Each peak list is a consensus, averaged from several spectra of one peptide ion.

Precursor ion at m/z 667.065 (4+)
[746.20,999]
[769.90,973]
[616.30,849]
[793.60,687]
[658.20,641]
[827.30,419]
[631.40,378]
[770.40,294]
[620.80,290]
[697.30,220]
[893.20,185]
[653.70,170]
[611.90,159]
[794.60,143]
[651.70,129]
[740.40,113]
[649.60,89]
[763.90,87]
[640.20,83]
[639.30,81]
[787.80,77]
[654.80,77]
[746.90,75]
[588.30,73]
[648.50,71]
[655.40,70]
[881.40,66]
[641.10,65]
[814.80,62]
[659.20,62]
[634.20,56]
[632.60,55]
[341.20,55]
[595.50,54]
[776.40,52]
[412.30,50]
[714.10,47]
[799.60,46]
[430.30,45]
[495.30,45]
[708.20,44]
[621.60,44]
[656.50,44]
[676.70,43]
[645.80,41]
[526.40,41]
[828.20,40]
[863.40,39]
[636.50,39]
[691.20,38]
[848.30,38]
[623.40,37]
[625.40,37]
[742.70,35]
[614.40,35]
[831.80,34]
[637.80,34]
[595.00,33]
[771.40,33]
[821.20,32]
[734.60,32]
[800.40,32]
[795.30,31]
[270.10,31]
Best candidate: DATAAFNGGVYDHTNGAHNLLSTYR
Reliability: 0.99
Also possible: nothing close
Modifications: none
Molecular formula: C115H169N35O39
Calculated monoisotopic mass: 2664.2317 Da
Species: Schizosaccharomyces pombe
Order taken from the database: D1-A2, N7-G8, G9-L20, S22-R25
Marked peaks:
* 526.40 = y4
* 639.30 = y5
* 640.20 = y17³⁺
* 697.30 = y19³⁺
* 746.20 = y20³⁺
* 769.90 = y21³⁺
* 793.60 = y22³⁺
* 827.30 = y23³⁺
* 430.30 = b5
* 763.90 = y21-H2O³⁺
* 651.70 = b13-H2O²⁺ or b13-NH3²⁺

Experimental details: Taxonomy: Schizosaccharomyces pombe. The technique used to fragment the peptides was CID. Fragment masses are of low resolution, good to about 0.5 m/z.